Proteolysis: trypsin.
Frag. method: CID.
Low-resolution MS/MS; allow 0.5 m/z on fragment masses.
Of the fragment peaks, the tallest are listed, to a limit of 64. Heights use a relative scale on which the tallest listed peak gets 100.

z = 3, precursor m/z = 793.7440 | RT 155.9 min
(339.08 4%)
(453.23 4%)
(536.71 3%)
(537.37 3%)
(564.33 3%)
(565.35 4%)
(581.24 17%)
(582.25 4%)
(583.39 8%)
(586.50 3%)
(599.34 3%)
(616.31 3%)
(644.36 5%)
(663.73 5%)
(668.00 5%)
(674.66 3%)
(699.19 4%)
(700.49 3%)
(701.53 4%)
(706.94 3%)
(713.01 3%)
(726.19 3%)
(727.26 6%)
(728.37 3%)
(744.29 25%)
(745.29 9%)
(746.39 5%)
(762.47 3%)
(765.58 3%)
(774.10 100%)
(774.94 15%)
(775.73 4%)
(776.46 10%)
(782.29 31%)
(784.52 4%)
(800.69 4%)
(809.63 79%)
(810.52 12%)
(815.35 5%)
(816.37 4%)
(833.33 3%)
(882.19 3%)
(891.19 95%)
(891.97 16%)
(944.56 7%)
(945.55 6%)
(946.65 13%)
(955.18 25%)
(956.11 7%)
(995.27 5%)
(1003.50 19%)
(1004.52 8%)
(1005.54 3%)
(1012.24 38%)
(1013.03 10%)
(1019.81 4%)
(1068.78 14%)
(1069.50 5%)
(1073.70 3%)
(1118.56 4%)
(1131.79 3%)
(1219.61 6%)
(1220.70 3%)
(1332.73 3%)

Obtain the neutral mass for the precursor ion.
(m/z − 1.00728) × 3 = 2378.210 Da.

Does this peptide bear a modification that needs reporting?
No, none to report.

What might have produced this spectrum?
1. ENLNQYAPDYVKGTAVNELIK: near certain

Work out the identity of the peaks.
* 339.08 = b3-H2O
* 453.23 = b4-H2O
* 581.24 = b5-H2O
* 586.50 = y11²⁺
* 616.31 = y5
* 668.00 = y12²⁺
* 744.29 = b6-H2O
* 745.29 = b6-H2O+i
* 762.47 = b6
* 774.10 = y14²⁺
* 809.63 = y15²⁺
* 815.35 = b7-H2O
* 833.33 = b7
* 891.19 = y16²⁺
* 944.56 = y9
* 955.18 = y17²⁺
* 1012.24 = y18²⁺
* 1068.78 = y19²⁺

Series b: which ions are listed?
b6 and b7.

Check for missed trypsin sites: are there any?
missed=1; after K12.

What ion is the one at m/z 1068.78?
m/z 1068.78, ion y19²⁺, the last 19 residues (LNQYAPDYVKGTAVNELIK), charge 2+.

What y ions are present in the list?
y5, y9, y11, y12, y14, y15, y16, y17, y18 and y19.